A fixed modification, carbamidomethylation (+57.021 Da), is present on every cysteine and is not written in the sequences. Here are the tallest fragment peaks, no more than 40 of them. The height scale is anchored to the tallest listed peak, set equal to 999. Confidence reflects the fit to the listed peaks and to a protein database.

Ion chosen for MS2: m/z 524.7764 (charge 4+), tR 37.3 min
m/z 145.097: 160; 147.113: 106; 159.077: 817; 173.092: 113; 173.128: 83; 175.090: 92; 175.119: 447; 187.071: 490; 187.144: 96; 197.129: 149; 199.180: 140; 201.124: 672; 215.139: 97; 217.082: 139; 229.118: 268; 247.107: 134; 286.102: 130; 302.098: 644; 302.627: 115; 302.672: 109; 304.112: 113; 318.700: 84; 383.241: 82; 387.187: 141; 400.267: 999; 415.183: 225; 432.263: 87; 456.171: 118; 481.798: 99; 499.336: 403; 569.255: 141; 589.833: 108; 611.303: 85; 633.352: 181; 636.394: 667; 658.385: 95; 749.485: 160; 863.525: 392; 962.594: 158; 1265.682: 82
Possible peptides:
1. DADIITAMSSEVNIHVPKR (prob. 0.99)
Modifications: none; Theoretical neutral mass: 2095.0732 Da; Mass error: +1.6 ppm; Cleavages seen: 12 of 18
Marked peaks:
145.097  int TA-CO
159.077  a_2
173.092  int TA
175.119  y_1
187.071  b_2
187.144  int IT-CO
197.129  int VP
201.124  int DI-CO
215.139  int IT
217.082  int SE
229.118  int DI
286.102  int SSE-H2O
302.098  b_3
304.112  int SSE
318.700  y_5^2
383.241  y_3-NH3
387.187  a_4
400.267  y_3
415.183  b_4
432.263  y_7^2
481.798  y_8^2
499.336  y_4
589.833  y_10^2
611.303  b_6-H2O
633.352  y_11^2
636.394  y_5
749.485  y_6
863.525  y_7
962.594  y_8

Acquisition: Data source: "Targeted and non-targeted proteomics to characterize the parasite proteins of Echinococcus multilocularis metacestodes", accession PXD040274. The biological source of the sample is Echinococcus multilocularis. Sample details: material: metacestode vesicle tissue; method: nanoLC C18, Q Exactive, data-dependent label-free. Proteins were cut into peptides with trypsin. MS/MS fragmentation: HCD.